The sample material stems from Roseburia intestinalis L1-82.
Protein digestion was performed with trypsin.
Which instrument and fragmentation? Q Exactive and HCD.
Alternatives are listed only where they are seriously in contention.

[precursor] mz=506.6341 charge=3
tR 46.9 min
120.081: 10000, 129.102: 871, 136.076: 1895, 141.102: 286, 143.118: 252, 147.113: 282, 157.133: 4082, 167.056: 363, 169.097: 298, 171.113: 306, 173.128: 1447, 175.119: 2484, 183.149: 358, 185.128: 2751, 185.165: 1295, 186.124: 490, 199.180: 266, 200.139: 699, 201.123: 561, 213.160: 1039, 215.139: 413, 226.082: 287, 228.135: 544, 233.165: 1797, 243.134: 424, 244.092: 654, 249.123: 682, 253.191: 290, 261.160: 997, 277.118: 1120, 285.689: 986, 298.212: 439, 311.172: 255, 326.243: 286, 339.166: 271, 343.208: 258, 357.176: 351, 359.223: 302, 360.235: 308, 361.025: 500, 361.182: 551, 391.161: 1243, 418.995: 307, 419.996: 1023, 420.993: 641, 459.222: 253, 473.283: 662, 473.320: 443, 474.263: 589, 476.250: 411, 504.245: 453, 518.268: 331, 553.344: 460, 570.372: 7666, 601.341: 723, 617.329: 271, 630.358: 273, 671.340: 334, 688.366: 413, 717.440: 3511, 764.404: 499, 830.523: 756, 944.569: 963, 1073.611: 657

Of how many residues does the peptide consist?
12 residues long.

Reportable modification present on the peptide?
Yes. Present: carbamidomethylation on K11.

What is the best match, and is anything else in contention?
LALFENIFPIK[Carbamidomethyl]R
Confidence: 90%

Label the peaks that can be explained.
F immonium 120.081, a2 157.133, y1 175.119, b2 185.128, int(NI-CO) 200.139, int(EN-H2O) 226.082, int(NI) 228.135, int(LF-CO) 233.165, int(EN) 244.092, int(FE-CO) 249.123, int(LF) 261.160, int(FE) 277.118, y4^2 285.689, b3 298.212, int(ENI-H2O) 339.166, y2-NH3 343.208, int(ENI) 357.176, y5^2 359.223, y2 360.235, int(FEN) 391.161, y3 473.320, int(LFEN) 504.245, y4-NH3 553.344, y4 570.372, b6-NH3 671.340, b6 688.366, y5 717.440, y6 830.523, y7 944.569, y8 1073.611

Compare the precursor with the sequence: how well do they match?
The deviation from the calculated m/z of 506.6328 is +2.6 ppm.

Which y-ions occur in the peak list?
y1, y2, y3, y4, y5, y6, y7 and y8.

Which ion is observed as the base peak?
m/z 120.081: F immonium, the immonium ion of phenylalanine.

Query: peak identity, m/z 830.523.
m/z 830.523 = y6; the last 6 residues (IFPIKR), charge 1+.